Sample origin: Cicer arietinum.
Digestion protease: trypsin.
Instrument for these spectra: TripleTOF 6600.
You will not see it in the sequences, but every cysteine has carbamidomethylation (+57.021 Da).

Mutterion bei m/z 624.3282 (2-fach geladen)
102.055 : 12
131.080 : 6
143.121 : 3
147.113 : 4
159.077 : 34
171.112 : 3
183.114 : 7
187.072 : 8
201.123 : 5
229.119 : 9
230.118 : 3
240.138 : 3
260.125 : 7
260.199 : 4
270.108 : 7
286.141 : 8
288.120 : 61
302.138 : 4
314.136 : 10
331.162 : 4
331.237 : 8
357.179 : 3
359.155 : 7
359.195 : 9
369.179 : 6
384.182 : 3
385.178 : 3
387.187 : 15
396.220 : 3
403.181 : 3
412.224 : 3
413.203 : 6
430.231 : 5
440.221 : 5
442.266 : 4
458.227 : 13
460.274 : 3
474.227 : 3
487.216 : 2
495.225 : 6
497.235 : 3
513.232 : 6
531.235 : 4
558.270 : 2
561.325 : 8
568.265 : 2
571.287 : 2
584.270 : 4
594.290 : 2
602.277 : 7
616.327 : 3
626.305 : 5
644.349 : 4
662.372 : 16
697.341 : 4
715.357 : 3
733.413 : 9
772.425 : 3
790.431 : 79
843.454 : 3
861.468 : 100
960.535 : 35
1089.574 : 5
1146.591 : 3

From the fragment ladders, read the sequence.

With m/z 624.3282 and charge 2+, the precursor has a neutral mass of 1246.642 Da.

y ladder from the C-terminus, baseline water + proton = 19.018:
y1 147.113: +128.095 = K
y2 260.199: +113.086 = L/I
y3 331.237: +71.038 = A
y4 460.274: +129.037 = E
y5 561.325: +101.051 = T
y6 662.372: +101.047 = T
y7 733.413: +71.041 = A
y8 790.431: +57.018 = G
y9 861.468: +71.037 = A
y10 960.535: +99.067 = V
y11 1089.574: +129.039 = E
y12 1146.591: +57.017 = G
What is left from the last y ion to MH+: 101.06 = T

Start at 1.007 (a proton) and follow the b series from the N-terminus:
b2 159.077: +158.070 = possibly A + S, or G + T
b3 288.120: +129.043 = E
b4 387.187: +99.067 = V
b5 458.227: +71.040 = A

The peptide comes out as TGEVAGATTEALK, calculated mass 1246.640 Da. The ladders do not distinguish L from I.

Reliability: firm, 99%
Fragment annotation: y9 861.468, y8 790.431, b3 288.120, y10 960.535, b2 159.077, y6 662.372, b4 387.187, b5 458.227, Imm-E 102.055, int EV 229.119, y7 733.413, a4 359.195, int GE 187.072, int GEV 286.141, y3 331.237, y5 561.325, a3 260.125, b3-H2O 270.108, a2 131.080, b4-H2O 369.179, y11 1089.574, int EV-CO 201.123, a5 430.231, y2 260.199, int TEA 302.138, int GATT 331.162, y1 147.113, y4-H2O 442.266, b6-H2O 497.235, int GEVA 357.179, int ATTE 403.181, y4 460.274, y12 1146.591, y8-H2O 772.425, int VA 171.112, y9-H2O 843.454, b7-H2O 568.265